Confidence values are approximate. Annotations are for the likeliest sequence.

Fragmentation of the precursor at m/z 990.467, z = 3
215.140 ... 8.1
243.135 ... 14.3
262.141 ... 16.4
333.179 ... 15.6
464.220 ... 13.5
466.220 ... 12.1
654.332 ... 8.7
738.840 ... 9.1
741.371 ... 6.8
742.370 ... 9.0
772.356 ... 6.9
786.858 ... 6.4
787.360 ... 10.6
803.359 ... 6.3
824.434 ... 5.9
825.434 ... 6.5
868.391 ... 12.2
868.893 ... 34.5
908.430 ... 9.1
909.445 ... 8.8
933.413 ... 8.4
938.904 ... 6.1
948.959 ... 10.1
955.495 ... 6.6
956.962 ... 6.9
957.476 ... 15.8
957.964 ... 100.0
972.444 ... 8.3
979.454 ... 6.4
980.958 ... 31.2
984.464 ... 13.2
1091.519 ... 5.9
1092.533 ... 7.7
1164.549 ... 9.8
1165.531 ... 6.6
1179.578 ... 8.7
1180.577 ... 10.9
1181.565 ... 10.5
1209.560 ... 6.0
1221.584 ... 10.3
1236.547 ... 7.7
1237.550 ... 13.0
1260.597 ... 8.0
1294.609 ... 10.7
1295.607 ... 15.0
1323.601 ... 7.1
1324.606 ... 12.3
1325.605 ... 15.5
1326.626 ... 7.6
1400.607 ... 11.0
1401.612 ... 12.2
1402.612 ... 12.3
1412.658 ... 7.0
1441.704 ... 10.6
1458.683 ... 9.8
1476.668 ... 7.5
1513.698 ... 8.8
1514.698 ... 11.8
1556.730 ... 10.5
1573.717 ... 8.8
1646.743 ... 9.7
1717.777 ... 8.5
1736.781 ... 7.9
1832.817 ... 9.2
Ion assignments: none made
Match: none found
Neutral mass: 2968.379 Da

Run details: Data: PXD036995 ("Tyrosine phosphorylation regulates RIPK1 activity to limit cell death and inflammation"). The material is from Homo sapiens. Protease: trypsin. The mass spectrometer used was Orbitrap Fusion, with HCD as the fragmentation method.